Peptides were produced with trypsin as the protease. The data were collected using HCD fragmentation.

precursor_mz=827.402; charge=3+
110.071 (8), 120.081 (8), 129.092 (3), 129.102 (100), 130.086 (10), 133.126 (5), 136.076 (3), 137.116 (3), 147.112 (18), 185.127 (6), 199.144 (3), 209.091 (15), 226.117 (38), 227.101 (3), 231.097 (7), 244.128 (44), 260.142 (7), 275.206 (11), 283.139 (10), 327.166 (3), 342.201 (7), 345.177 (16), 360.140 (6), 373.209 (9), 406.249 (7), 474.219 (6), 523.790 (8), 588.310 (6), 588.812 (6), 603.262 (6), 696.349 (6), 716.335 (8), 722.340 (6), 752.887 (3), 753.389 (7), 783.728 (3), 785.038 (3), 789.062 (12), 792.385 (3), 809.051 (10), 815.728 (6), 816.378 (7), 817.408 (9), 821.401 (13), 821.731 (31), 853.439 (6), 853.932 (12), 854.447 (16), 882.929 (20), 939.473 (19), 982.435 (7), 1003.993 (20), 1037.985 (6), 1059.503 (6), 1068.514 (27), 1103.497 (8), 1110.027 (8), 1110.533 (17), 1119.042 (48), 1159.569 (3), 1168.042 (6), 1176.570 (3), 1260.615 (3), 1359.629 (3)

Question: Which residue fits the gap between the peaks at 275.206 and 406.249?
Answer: Here the gap is 131.043, a match for methionine (M) with its residue mass of 131.040.

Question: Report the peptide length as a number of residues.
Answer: A total of 20 residues.

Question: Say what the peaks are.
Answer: 147.112 = y1 +K, 275.206 = y2 +K, 406.249 = y3 +M, 523.790 = y8++, 588.310 = y9++ +E, 696.349 = y11++ +TD, 752.887 = y12++ +L, 817.408 = y13++ +E, 882.929 = y14++ +M, 939.473 = y15++ +L, 1003.993 = y16++ +E, 1068.514 = y17++ +E, 1119.042 = y18++ +T, 789.062 = y19+++ +K, 244.128 = b2 +DK, 345.177 = b3 +T, 474.219 = b4 +E, 603.262 = b5 +E, 716.335 = b6 +L, 1037.985 = b17++, 1103.497 = b18++ +M, 129.102 = y1-H2O, 130.086 = y1-NH3, 1059.503 = y17-H2O++, 1110.027 = y18-H2O++, 1110.533 = y18-NH3++, 226.117 = b2-H2O, 227.101 = b2-NH3, 327.166 = b3-H2O, 821.401 = precursor-H2O+++, 821.731 = precursor-NH3+++, 231.097 = int(TE), 260.142 = int(MK), 360.140 = int(TEE), 588.812 = y9++ isotope

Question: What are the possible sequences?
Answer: DKTEELMELTDEQRNELMKK
Match probability: 0.99
Close rivals: -